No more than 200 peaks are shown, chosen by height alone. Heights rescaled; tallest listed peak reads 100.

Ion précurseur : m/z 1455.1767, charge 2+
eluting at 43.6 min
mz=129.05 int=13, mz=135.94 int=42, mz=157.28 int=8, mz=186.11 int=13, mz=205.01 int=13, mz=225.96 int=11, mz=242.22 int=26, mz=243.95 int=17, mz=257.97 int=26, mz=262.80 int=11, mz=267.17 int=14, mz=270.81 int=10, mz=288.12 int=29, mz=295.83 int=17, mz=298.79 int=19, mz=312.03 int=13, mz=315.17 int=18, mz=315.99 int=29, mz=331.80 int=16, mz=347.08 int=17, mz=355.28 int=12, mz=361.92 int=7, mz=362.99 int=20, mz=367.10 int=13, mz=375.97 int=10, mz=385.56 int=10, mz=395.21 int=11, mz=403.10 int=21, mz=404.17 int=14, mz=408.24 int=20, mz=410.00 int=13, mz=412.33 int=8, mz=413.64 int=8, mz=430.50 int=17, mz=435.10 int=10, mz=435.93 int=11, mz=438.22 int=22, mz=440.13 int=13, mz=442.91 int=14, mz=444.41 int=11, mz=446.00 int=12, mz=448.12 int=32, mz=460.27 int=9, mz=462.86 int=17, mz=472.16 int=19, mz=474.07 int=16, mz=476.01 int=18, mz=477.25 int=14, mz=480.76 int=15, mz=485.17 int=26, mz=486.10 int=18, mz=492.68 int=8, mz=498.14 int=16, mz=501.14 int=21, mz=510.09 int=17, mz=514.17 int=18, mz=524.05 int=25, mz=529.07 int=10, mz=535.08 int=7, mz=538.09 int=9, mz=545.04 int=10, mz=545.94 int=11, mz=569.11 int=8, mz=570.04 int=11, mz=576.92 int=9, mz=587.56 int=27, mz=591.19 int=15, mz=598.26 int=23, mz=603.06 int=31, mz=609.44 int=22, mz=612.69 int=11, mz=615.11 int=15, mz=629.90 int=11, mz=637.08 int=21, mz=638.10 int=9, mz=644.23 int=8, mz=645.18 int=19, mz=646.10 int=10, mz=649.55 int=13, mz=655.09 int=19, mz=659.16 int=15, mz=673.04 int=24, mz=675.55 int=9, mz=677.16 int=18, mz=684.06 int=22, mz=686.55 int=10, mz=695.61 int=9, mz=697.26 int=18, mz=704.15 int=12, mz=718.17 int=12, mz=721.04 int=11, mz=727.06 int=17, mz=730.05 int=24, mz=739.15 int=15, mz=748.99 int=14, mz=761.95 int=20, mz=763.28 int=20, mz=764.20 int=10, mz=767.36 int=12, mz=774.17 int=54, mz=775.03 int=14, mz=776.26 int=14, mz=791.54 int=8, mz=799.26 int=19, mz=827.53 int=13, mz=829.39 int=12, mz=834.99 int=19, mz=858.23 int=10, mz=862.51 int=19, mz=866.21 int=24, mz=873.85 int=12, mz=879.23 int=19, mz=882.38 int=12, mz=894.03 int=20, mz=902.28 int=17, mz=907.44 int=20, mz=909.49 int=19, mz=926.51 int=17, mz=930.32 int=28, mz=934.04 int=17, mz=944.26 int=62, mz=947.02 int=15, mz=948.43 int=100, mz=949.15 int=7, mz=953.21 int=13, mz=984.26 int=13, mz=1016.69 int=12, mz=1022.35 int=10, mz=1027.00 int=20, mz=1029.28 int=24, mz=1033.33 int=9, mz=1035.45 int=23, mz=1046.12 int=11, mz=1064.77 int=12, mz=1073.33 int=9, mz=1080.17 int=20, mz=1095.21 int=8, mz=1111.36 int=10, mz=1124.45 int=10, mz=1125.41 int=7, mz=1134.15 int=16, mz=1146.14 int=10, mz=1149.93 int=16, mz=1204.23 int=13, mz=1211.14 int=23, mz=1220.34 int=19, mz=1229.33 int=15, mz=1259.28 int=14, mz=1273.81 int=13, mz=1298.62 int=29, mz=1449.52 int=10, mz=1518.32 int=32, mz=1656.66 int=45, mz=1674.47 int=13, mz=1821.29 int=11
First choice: YGSAGSTAAWQDLQSLAEEAVTYFSEK (prob. 0.90)
Modifications: none
Calculated mass: 2908.3403 Da
Precursor error: -0.5 ppm
Share of listed intensity explained: 10%
Bonds covered: 8 of 26
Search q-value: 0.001
Species: Drosophila melanogaster
Measured neutral mass: 2908.339 Da
Order not fixed by the main ion series: Y1-G5, S6-Q11, D12-E18, A20-V21, S25-K27
Fragment annotation: b4-17 (361.92) | y3 (362.99) | b5 (435.93) | y4 (510.09) | y5 (673.04) | b8-18 (677.16) | y6 (774.17) | y6 isotope (775.03) | y8 (944.26) | y9 (1073.33) | b11 (1080.17)

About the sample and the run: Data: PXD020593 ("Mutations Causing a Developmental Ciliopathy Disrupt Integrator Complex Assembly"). Species listed for the study: Drosophila melanogaster and Homo sapiens. Digestion enzyme: trypsin. MS instrument: Orbitrap Fusion. Fragment masses are of low resolution, good to about 0.5 m/z.